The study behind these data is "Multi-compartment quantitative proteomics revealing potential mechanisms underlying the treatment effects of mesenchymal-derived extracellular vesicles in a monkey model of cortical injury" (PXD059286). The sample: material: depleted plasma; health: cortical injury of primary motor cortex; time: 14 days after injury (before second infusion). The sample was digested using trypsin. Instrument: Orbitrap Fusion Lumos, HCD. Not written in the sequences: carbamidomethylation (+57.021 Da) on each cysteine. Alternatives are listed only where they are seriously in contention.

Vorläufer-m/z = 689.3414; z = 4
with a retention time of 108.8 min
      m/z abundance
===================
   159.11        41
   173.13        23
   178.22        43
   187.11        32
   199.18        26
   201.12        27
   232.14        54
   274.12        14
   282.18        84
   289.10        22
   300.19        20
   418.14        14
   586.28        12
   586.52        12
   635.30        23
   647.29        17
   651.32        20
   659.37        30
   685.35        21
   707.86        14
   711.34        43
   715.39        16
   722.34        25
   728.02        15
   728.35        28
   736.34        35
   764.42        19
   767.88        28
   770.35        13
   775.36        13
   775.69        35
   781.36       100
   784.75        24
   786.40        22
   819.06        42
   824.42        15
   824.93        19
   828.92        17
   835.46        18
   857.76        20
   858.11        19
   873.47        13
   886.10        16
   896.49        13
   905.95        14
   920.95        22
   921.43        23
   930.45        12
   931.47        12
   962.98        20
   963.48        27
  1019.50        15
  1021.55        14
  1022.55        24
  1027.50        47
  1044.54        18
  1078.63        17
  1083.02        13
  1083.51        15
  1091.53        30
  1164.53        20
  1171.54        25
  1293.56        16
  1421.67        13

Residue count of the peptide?
Residue count: 23.

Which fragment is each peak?
- a2, 159.11
- internal-SL-28, 173.13
- b2, 187.11
- internal-SL, 201.12
- y2, 232.14
- internal-LC, 274.12
- b3-18, 282.18
- internal-CQ, 289.10
- b3, 300.19
- internal-CQE, 418.14
- y5, 635.30
- y11(2+), 647.29
- y12(2+), 711.34
- y18(3+), 728.02
- y18(3+) M+1, 728.35
- y6, 736.34
- y13(2+), 767.88
- y19(3+), 781.36
- y20(3+), 819.06
- b14(2+), 824.42
- b14(2+) M+1, 824.93
- y15(2+), 905.95
- y16(2+), 962.98
- y16(2+) M+1, 963.48
- y17(2+), 1027.50
- y18-17(2+), 1083.02
- y18(2+), 1091.53
- y10, 1164.53
- y19(2+), 1171.54
- y11, 1293.56
- y12, 1421.67

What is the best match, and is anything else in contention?
* VSLLCQENYLIKEGEEITCKDGR (prob. 99%)

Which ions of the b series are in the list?
b2, b3 and b14.

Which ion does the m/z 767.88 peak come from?
Peak m/z 767.88 -> y13(2+): the last 13 residues (IKEGEEITCKDGR), charge 2+.

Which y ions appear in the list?
y2, y5, y6, y10, y11, y12, y13, y15, y16, y17, y18, y19 and y20.